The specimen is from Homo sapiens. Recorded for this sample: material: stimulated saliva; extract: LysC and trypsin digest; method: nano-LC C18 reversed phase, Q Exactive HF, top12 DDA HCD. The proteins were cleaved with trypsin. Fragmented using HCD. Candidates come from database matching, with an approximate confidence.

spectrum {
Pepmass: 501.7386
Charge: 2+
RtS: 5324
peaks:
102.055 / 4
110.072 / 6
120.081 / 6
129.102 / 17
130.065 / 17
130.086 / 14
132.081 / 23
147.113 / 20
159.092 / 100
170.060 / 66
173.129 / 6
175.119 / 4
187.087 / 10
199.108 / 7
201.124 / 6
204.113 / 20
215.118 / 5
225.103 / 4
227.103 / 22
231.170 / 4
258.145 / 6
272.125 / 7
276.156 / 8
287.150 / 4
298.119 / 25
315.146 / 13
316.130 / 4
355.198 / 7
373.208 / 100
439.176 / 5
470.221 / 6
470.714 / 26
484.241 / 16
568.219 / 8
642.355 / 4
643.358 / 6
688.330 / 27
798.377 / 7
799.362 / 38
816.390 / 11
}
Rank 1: WQWEPEK (confidence 99%)
PTMs: none; Theoretical neutral mass: 1001.4607 Da; Bond coverage: 5 of 6; Protein's organism: Homo sapiens; Neutral mass: 1001.463 Da
Assignments:
| m/z | ion |
|---|---|
| 373.208 | y3 |
| 159.092 | immonium W |
| 799.362 | y6-NH3 |
| 688.330 | y5 |
| 298.119 | b2-NH3 |
| 227.103 | int(EP) |
| 147.113 | y1 |
| 129.102 | y1-H2O |
| 484.241 | y4-H2O |
| 130.086 | y1-NH3 |
| 315.146 | b2 |
| 816.390 | y6 |
| 276.156 | y2 |
| 798.377 | y6-H2O |
| 355.198 | y3-H2O |
| 199.108 | int(EP-CO) |
| 258.145 | y2-H2O |
| 316.130 | int(WE) |
| 102.055 | immonium E |
| 287.150 | a2 |